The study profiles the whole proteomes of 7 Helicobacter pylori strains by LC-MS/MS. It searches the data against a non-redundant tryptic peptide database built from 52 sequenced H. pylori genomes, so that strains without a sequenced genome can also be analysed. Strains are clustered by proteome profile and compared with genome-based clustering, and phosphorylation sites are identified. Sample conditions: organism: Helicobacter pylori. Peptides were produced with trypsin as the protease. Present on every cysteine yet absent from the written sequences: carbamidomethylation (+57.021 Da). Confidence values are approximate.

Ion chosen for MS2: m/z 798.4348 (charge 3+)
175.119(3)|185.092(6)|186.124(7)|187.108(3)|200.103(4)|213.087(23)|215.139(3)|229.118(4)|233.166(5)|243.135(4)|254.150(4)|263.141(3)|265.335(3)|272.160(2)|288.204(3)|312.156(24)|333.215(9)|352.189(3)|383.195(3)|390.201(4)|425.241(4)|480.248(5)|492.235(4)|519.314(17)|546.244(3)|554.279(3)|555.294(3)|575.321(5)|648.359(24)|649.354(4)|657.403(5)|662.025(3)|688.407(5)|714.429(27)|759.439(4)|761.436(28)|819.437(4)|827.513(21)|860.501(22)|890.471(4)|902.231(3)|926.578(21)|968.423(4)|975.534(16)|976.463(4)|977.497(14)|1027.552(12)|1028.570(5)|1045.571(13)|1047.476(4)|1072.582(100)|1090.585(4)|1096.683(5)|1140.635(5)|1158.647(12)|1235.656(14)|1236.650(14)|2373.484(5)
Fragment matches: y3 = 333.22, y5 = 519.31, y6 = 648.36, y7 = 761.44, y8 = 860.50, y9 = 975.53, y10 = 1072.58, y11 = 1235.66, b2 = 186.12, b5 = 575.32, b6 = 688.41, b7 = 759.44, b10 = 1045.57, b11 = 1158.65, b10-H2O = 1027.55, b11-H2O = 1140.64, internal PD-CO = 185.09, internal SV = 187.11, internal AQ = 200.10, internal PD = 213.09, internal TL = 215.14, internal IE = 243.14, internal GTL-H2O = 254.15, internal GTL = 272.16, internal PDV = 312.16, internal IEF = 390.20, internal PDVI = 425.24, internal PDVIE = 554.28, y11 13C = 1236.65
Assignment: GKIEFLAQGTLYPDVIESVSVK (prob. 99%)
Modified residues: none
Chemical formula: C110H177N25O34
Precursor error: -2.7 ppm
Explained intensity: 69%
Backbone bonds with an ion: 13 of 21
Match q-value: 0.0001
Protein match: GMP synthase [glutamine-hydrolyzing] (guaA, O25165)
Protein positions: 311-332
Taxon: Helicobacter pylori
Measured neutral mass: 2392.283 Da
Order not shown by the fragments: G1-K2, I3-F5, Q8-T10, S18-V19, S20-K22